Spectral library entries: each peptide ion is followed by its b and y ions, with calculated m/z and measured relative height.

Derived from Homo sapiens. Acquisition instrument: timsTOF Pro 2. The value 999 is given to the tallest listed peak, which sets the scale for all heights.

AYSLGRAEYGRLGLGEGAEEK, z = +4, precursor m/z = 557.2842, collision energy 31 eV
235.1077 612 b2
276.1554 364 y2
322.1397 516 b3
405.1980 617 y3
476.2351 354 y4
506.2484 410 b9(2+)
533.2566 382 y5
648.3464 400 b6
662.2991 373 y6
669.3517 41 b12(2+)
689.8517 318 y13(2+)
719.3206 414 y7
719.3835 999 b7
832.4047 589 y8
867.9421 336 y16(2+)
889.4261 631 y9
1215.6328 157 y12

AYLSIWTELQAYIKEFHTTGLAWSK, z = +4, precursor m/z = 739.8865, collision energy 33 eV
235.1077 999 b2
348.1918 583 b3
420.2242 762 y3
435.2238 679 b4
491.2613 324 y4
548.3079 416 b5
574.2984 464 y10(2+)
638.8196 920 y11(2+)
661.3668 219 y6
702.8671 679 y12(2+)
734.3872 250 b6
759.4092 552 y13(2+)
762.4145 359 y7
835.4349 478 b7
840.9409 346 y14(2+)
840.9534 403 b14(2+)
863.4622 259 y8
876.4594 223 y15(2+)
940.4887 587 y16(2+)
997.0307 381 y17(2+)
1000.5211 889 y9
1047.5383 298 b17(2+)
1061.5520 416 y18(2+)
1112.0758 596 y19(2+)
1205.1155 635 y20(2+)
1205.6201 368 b10
1233.6388 48 b21(2+)
1261.6576 425 y21(2+)
1404.7271 482 y12
1405.7130 140 b24(2+)

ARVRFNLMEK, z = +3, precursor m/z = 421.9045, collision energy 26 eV
242.1611 283 b4(2+)
260.6436 55 y4(2+)
276.1554 196 y2
327.2139 127 b3
372.7168 338 b6(2+)
407.1959 188 y3
429.2589 572 b7(2+)
483.3150 251 b4
494.7791 999 b8(2+)
518.7841 249 y8(2+)
520.2800 142 y4
559.3004 404 b9(2+)
634.3229 164 y5
744.4264 81 b6
781.3913 162 y6
857.5104 178 b7
988.5509 176 b8

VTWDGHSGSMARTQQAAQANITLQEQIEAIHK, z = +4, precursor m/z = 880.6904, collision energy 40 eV
284.1717 907 y2
397.2558 946 y3
468.2929 835 y4
484.2640 638 y8(2+)
548.2933 841 y9(2+)
597.3355 500 y5
604.8353 940 y10(2+)
655.3591 513 y11(2+)
710.4196 999 y6
711.9012 572 y12(2+)
804.4412 585 y14(2+)
821.8732 552 b15(2+)
838.4781 585 y7
868.4705 506 y15(2+)
892.9103 414 b17(2+)
956.9396 585 b18(2+)
967.5208 434 y8
992.4581 743 b19(2+)
1049.4796 559 b20(2+)
1095.5793 480 y9
1106.0216 427 b21(2+)
1156.5454 670 b22(2+)
1208.6633 513 y10
1213.0875 670 b23(2+)
1277.1168 513 b24(2+)
1285.5742 421 b12
1309.7111 263 y11
1618.7913 72 b30(2+)

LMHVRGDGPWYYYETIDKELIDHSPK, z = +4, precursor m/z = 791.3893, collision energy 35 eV
405.2080 698 b7(2+)
468.2565 999 y4
482.2451 703 b9(2+)
533.7982 541 y9(2+)
575.2847 698 b10(2+)
583.2834 820 y5
696.3675 508 y6
698.3776 524 y12(2+)
738.3481 324 b12(2+)
809.4087 151 b7
844.4305 692 y14(2+)
866.4301 430 b8
925.9622 653 y15(2+)
938.4942 380 y8
963.4829 257 b9
1007.4938 402 y16(2+)
1149.5623 117 b10

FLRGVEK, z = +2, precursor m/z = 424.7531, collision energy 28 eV
375.2238 488 y3
417.2609 605 b3
432.2453 453 y4
474.2823 258 b4
573.3508 999 b5
588.3464 367 y5
701.4304 297 y6
702.3933 780 b6

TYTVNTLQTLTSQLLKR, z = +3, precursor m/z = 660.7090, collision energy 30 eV
372.7400 695 y6(2+)
594.3589 999 y10(2+)
845.5203 578 y7
958.6044 441 y8
1022.5153 685 b9
1135.5994 764 b10

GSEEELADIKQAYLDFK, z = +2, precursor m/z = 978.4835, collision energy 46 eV
294.1812 802 y2
522.2922 475 y4
532.1885 999 b5
645.2726 598 b6
685.3555 598 y5
716.3098 811 b7
756.3926 483 y6
884.4512 901 y7
1012.5462 663 y8
1072.5157 696 b10
1125.6302 450 y9
1240.6572 958 y10
1311.6943 74 y11
1547.7588 581 b14
1662.7858 262 b15

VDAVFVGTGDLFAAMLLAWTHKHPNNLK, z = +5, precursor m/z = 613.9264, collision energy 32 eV
286.1397 835 b3
385.2082 521 b4
494.2778 628 y8(2+)
532.2766 599 b5
544.8016 136 y9(2+)
585.3355 699 y5
637.8412 642 y10(2+)
673.3598 742 y11(2+)
688.3665 435 b7
722.3944 564 y6
729.9019 999 y12(2+)
786.4439 856 y13(2+)
851.9641 606 y14(2+)
887.4827 749 y15(2+)
923.0012 835 y16(2+)
961.4625 314 b10
987.5483 542 y8
996.5355 685 y17(2+)
1088.5959 514 y9
1139.1017 471 y20(2+)
1189.6255 507 y21(2+)
1346.6888 521 b25(2+)
1458.7964 64 y12

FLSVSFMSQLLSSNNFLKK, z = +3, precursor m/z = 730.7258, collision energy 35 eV
261.1598 210 b2
348.1918 377 b3
525.8007 420 y9(2+)
649.4032 352 y5
763.4461 195 y6
812.4011 597 b7
828.9425 377 y14(2+)
850.4781 235 y7
872.4586 295 y15(2+)
921.9927 448 y16(2+)
937.5101 441 y8
965.5088 999 y17(2+)
1022.0508 245 y18(2+)
1050.5942 249 y9
1378.7689 245 y12

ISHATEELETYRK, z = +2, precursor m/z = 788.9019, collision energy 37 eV
338.1823 711 b3
510.2671 836 b5
639.3097 903 b6
768.3522 307 b7
1168.5845 999 y9
1239.6216 471 y10

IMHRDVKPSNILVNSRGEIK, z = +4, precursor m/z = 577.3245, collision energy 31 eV
260.1969 395 y2
440.7447 447 b7(2+)
451.7563 452 y8(2+)
564.8404 482 y10(2+)
589.8086 664 b10(2+)
621.8619 391 y11(2+)
646.3506 925 b11(2+)
653.3188 239 b5
665.3779 369 y12(2+)
689.3940 265 y6
702.8926 360 b12(2+)
713.9042 999 y13(2+)
752.3872 400 b6
777.9517 586 y14(2+)
803.4370 382 y7
880.4822 365 b7
902.5054 426 y8
1015.5895 282 y9
1128.6736 304 y10
1329.7485 226 y12

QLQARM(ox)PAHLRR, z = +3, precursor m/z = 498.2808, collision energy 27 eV
242.1499 677 b2
525.2691 62 b9(2+)
526.7983 552 y8(2+)
562.3169 634 y9(2+)
581.8111 701 b10(2+)
626.3462 600 y10(2+)
682.8882 999 y11(2+)

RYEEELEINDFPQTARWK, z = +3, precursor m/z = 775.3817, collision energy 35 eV
320.1717 383 b2
331.1927 413 y5(2+)
443.7483 950 y7(2+)
475.2167 383 b7(2+)
489.2932 176 y3
517.2825 590 y8(2+)
531.7587 402 b8(2+)
560.3303 364 y4
574.7960 409 y9(2+)
578.2569 207 b4
588.7802 83 b9(2+)
631.8174 654 y10(2+)
646.2937 161 b10(2+)
661.3780 409 y5
688.3595 601 y11(2+)
707.2995 323 b5
789.4366 233 y6
820.3835 454 b6
886.4894 999 y7
938.4654 86 y15(2+)
949.4261 376 b7
996.4765 500 b16(2+)
1033.5577 252 y8
1062.5103 559 b8
1089.5161 390 b17(2+)
1148.5847 274 y9
1176.5531 353 b9
1262.6277 188 y10
1291.5801 323 b10
1375.7117 285 y11
1438.6486 349 b11